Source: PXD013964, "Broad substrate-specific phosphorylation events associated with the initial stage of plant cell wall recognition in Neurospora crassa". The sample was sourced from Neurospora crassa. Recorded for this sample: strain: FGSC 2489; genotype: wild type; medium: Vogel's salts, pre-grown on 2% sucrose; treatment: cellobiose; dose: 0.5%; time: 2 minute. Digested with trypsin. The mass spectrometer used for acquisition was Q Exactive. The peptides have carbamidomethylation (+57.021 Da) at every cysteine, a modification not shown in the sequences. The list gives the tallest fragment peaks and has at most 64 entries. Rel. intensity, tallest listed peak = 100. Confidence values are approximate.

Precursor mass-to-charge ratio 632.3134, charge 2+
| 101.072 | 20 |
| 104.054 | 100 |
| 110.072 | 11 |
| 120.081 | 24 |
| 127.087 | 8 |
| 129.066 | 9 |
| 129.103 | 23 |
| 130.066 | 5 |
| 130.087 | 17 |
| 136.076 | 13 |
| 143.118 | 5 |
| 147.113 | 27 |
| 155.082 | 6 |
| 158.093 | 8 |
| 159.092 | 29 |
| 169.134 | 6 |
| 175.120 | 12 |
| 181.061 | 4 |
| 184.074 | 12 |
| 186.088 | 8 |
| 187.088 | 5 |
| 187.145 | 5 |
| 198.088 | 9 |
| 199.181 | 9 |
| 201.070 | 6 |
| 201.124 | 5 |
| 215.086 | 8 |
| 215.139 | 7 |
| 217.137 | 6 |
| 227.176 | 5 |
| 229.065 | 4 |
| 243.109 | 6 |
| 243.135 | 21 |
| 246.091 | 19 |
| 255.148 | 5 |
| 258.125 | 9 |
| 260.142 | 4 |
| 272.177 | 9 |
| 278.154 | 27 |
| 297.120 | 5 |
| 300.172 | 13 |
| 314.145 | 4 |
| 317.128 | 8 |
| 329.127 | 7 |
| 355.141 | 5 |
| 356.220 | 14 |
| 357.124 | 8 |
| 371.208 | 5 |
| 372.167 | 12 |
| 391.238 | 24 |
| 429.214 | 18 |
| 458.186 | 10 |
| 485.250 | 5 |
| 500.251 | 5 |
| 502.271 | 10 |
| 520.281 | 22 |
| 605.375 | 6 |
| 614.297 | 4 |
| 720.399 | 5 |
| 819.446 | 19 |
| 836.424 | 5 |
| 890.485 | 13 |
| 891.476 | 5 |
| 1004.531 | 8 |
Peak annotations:
m/z 147.113: y1
m/z 278.154: y2
m/z 391.238: y3
m/z 520.281: y4
m/z 819.446: y6
m/z 890.485: y7
m/z 1004.531: y8
m/z 129.066: b2
m/z 129.103: y1-H2O
m/z 130.087: y1-NH3
m/z 260.142: y2-H2O
m/z 502.271: y4-H2O
m/z 357.124: b4-NH3
m/z 101.072: a2
m/z 158.093: NA-CO internal
m/z 186.088: NA internal
m/z 215.139: LE-CO internal
m/z 243.135: LE internal
m/z 246.091: MN internal
m/z 258.125: AW internal
m/z 272.177: WL-CO internal
m/z 300.172: WL internal
m/z 317.128: AMN internal
m/z 356.220: LEL internal
m/z 371.208: AWL internal
m/z 372.167: NAW internal
m/z 429.214: WLE internal
m/z 485.250: NAWL internal
m/z 500.251: AWLE internal
m/z 104.054: imm M
m/z 159.092: imm W
Ranking:
1. GAMNAWLELMK (very high, 99%)
PTMs: none | Elemental formula: C56H90N14O15S2 | Calculated monoisotopic mass: 1262.6152 Da | Explained intensity: 69% | Protein: mRNA 3'-end-processing protein rna-14 (rna-14, Q7S1Y0) | Organism: Neurospora crassa